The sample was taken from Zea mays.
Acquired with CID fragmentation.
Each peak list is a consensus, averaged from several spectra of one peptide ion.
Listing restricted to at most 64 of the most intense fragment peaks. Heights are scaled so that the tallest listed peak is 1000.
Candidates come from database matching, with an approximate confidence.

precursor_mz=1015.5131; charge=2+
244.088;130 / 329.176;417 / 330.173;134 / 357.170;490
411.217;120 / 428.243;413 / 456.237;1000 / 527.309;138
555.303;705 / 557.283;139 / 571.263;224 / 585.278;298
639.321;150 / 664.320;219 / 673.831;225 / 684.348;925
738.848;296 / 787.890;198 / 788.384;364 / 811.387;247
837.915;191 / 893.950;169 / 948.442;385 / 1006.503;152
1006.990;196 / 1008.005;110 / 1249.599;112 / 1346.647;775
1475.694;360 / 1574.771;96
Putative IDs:
* GADIVVEPSTLHFTSSNQK [confident, 99%]
PTMs: none; Formula: C88H140N24O31; Monoisotopic mass: 2029.0116 Da; Explained intensity: 82%; Cleavages seen: 9 of 18; Order not shown by the fragments: G1-D3, S9-L11, T14-K19
Annotation: 664.320 y6, 811.387 y7, 948.442 y8, 1249.599 y11, 1346.647 y12, 673.831 y12(2+), 1475.694 y13, 1574.771 y14, 787.890 y14(2+), 893.950 y16(2+), 244.088 b3, 357.170 b4, 456.237 b5, 555.303 b6, 684.348 b7, 329.176 a4, 428.243 a5, 527.309 a6, 1006.503 precursor-H2O(2+), 1006.990 precursor-NH3(2+), 788.384 y14(2+) 13C